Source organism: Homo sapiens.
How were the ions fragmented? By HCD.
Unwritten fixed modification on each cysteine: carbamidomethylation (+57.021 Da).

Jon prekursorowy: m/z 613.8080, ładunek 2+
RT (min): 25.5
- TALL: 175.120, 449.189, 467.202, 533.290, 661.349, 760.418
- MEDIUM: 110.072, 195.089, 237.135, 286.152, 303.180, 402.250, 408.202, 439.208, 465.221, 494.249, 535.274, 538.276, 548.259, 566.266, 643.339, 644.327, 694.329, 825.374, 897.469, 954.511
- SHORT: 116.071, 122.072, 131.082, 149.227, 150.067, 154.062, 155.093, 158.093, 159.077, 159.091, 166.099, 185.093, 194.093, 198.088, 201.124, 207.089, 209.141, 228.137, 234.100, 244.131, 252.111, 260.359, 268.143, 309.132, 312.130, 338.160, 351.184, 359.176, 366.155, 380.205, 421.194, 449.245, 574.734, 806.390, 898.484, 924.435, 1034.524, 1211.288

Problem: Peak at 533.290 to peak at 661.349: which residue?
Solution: The observed gap, 128.059, agrees with the residue mass of glutamine (Q), 128.059.

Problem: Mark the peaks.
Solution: 175.120 = y1, 303.180 = y2, 402.250 = y3, 533.290 = y4, 661.349 = y5, 760.418 = y6, 897.469 = y7, 449.245 = y7++, 954.511 = y8, 159.077 = b2, 467.202 = b6, 234.100 = b6++, 566.266 = b7, 694.329 = b8, 825.374 = b9, 924.435 = b10, 158.093 = y1-NH3, 286.152 = y2-NH3, 644.327 = y5-NH3, 198.088 = b3-H2O, 312.130 = b5-H2O, 449.189 = b6-H2O, 548.259 = b7-H2O, 131.082 = a2, 439.208 = a6, 538.276 = a7, 195.089 = internal GH, 209.141 = internal HV-CO, 228.137 = internal VQ, 237.135 = internal HV, 252.111 = internal GGH, 309.132 = internal GGGH, 359.176 = internal VQM, 110.072 = immonium H

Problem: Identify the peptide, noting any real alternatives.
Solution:
1. TGGGGHVQMVQR (almost certain)

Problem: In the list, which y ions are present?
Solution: y1, y2, y3, y4, y5, y6, y7 and y8.